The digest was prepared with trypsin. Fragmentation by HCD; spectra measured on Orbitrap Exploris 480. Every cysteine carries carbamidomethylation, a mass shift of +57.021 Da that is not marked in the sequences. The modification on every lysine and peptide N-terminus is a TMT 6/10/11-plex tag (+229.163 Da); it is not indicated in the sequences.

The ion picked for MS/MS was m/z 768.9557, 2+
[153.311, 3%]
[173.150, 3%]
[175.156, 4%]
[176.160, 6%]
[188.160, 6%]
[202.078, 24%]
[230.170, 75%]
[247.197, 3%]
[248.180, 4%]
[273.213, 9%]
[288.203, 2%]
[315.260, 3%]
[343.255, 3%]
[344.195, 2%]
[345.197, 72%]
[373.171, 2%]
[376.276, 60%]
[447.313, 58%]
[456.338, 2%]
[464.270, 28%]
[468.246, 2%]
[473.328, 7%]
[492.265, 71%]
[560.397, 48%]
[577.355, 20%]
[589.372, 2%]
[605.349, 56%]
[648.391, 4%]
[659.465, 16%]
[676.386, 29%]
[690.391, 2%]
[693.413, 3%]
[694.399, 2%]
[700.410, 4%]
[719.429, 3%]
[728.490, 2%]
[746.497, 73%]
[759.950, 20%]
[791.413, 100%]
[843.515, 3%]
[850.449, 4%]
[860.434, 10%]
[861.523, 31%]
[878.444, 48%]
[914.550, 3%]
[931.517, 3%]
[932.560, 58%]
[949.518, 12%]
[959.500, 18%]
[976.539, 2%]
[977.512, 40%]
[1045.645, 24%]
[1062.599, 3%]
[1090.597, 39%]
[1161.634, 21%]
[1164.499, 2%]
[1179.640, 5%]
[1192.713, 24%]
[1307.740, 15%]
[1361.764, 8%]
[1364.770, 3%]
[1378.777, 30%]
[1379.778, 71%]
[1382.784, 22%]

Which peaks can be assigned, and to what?
whole tag 230.17 | b1 345.20 | internal-ADSV 373.17 | y1 376.28 | y2 447.31 | a2 464.27 | b2 492.27 | y3 560.40 | a3 577.36 | b3 605.35 | a4 648.39 | y4 659.47 | b4 676.39 | y5-H2O 728.49 | y5 746.50 | precursor-H2O++ 759.95 | b5 791.41 | y6-H2O 843.52 | a6 850.45 | b6-H2O 860.43 | y6 861.52 | b6 878.44 | y7-H2O 914.55 | y7 932.56 | a7 949.52 | b7-H2O 959.50 | b7 977.51 | y8 1045.65 | a8 1062.60 | b8 1090.60 | b9 1161.63 | y9 1192.71

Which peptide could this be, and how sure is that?
DFIADSVLAK
Confidence: 99%

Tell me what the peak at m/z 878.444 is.
It is b6 at m/z 878.444: the first 6 residues (DFIADS), charge 1+.